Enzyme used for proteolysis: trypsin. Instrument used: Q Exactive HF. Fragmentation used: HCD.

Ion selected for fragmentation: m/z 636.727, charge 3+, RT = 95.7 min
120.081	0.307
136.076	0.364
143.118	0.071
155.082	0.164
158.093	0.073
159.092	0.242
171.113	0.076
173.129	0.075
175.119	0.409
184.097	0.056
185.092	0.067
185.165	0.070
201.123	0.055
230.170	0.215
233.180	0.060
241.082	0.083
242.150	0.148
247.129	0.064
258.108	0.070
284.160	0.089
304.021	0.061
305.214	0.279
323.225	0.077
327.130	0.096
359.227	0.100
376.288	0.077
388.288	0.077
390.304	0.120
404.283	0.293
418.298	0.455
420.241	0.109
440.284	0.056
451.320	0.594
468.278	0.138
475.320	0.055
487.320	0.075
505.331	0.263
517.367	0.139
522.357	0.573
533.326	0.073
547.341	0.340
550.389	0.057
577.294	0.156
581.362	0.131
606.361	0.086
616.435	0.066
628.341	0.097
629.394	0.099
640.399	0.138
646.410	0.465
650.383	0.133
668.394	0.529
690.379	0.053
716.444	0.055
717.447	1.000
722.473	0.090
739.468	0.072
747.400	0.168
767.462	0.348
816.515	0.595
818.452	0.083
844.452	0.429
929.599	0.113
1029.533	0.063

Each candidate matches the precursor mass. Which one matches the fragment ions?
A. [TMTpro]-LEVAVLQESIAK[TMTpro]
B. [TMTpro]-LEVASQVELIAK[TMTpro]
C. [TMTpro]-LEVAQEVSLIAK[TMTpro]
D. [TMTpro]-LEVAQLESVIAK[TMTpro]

A
The b and y ion matches total 9 for A, 6 for B, 6 for C and 6 for D.

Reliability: 0.99
Annotation:
mz,ion
717.45,b4
816.52,b5
451.32,y1
522.36,y2
646.41,b3
418.30,b1
547.34,b2
305.21,cleaved tag
505.33,y2-NH3
390.30,a1
929.60,b6
722.47,y4
Probably mixed in: [TMTpro]-LSYVLGQPGLSLSDR, charge 3, m/z 637.03; its peaks: y1 175.12, y5 577.29, b3 668.39, y6 690.38, y7 747.40, b4 767.46, y8 844.45, y10 1029.53